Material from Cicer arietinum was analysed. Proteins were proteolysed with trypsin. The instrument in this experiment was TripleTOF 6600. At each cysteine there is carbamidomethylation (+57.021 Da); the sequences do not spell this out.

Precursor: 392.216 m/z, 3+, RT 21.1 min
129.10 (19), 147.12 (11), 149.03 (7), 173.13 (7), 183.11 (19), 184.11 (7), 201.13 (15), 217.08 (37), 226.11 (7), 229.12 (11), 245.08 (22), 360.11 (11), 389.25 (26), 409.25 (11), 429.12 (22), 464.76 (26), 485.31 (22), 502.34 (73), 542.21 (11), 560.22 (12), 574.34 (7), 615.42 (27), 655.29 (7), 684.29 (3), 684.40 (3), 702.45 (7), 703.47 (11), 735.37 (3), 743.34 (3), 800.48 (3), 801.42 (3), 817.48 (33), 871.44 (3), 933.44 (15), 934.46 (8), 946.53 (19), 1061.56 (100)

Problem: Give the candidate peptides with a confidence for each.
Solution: LDEDSILNKK - very high, 99%

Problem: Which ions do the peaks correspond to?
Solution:
ion	m/z
y1-H2O+	129.10
a2+	201.13
b2+	229.12
internal DE	245.08
y3+	389.25
y7++	409.25
y8-H2O++	464.76
y4-NH3+	485.31
y4+	502.34
b5-H2O+	542.21
b5+	560.22
y5+	615.42
b6-H2O+	655.29
y6+	702.45
y7+	817.48
y8+	946.53
y9+	1061.56

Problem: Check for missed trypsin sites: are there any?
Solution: Count: 1. Location: after K9.

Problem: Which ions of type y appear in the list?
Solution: y3, y4, y5, y6, y7, y8 and y9.

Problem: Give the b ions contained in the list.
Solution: b2 and b5.